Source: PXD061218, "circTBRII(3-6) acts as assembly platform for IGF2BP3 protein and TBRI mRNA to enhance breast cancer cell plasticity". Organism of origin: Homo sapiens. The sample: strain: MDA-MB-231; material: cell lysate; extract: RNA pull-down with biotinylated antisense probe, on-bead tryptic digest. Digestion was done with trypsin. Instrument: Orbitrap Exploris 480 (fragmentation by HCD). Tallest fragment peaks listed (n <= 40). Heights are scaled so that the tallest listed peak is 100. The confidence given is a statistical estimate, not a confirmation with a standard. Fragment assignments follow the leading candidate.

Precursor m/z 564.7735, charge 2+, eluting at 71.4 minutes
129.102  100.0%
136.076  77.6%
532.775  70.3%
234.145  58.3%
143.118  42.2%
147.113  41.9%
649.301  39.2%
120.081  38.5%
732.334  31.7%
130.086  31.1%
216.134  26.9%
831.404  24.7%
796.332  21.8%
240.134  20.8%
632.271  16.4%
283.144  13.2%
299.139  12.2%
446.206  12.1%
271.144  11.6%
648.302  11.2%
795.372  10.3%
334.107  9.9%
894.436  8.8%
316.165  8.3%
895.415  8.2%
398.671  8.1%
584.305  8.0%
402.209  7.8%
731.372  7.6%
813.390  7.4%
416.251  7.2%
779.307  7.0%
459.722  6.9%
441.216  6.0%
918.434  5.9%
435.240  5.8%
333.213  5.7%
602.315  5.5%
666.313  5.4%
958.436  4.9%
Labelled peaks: -
Top candidate: unassigned
Neutral mass: 1127.532 Da